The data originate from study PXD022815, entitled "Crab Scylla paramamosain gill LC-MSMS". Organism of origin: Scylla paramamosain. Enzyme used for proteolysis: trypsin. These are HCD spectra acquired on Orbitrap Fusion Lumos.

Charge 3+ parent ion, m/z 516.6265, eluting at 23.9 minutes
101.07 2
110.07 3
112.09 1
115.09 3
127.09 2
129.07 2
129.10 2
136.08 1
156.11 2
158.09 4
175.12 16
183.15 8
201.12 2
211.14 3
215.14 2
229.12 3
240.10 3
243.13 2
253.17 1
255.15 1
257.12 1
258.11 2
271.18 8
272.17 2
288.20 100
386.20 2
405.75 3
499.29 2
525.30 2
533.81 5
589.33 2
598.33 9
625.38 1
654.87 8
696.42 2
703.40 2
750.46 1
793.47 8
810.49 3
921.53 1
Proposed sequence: AAPLEQQPATRLPR, probability 99%
PTMs: none
Chemical formula: C67H114N22O20
Calculated mass: 1546.8580 Da
Bonds covered: 7 of 13
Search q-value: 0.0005
Explained peaks: {"175.12": "y1", "272.17": "y2", "810.49": "y7", "405.75": "y7(2+)", "533.81": "y9(2+)", "598.33": "y10(2+)", "654.87": "y11(2+)", "703.40": "y12(2+)", "158.09": "y1-NH3", "255.15": "y2-NH3", "625.38": "y5-NH3", "696.42": "y6-NH3", "793.47": "y7-NH3", "921.53": "y8-NH3", "525.30": "y9-NH3(2+)", "589.33": "y10-H2O(2+)", "115.09": "a2", "101.07": "imm(Q)", "112.09": "imm(R-NH3)"}